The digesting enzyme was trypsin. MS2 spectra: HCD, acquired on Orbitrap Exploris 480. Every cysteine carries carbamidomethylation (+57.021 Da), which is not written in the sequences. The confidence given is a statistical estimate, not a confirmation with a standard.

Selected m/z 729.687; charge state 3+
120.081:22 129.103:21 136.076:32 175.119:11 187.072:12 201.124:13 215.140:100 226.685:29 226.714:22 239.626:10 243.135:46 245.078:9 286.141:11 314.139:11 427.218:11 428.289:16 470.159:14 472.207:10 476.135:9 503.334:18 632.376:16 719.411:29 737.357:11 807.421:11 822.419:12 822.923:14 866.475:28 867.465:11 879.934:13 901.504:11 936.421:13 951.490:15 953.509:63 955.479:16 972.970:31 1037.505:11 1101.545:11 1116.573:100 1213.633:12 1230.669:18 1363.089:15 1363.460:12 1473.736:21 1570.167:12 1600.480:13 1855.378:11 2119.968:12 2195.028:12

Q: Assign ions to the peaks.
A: Imm-F = 120.081 | y1-H2O = 129.103 | Imm-Y = 136.076 | int(EG) = 187.072 | int(SL) = 201.124 | a2 = 215.140 | b2 = 243.135 | int(ED) = 245.078 | int(DGL) = 286.141 | y4 = 503.334 | y5 = 632.376 | y6 = 719.411 | y12^2 = 737.357 | y14^2 = 822.419 | y14^2 iso1 = 822.923 | y7 = 866.475 | y15^2 = 879.934 | y8 = 953.509 | y17^2 = 972.970 | y18^2 = 1037.505 | y9 = 1116.573 | y12 = 1473.736

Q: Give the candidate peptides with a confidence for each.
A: LEGEDGLDEIYSFSESLRK (near certain)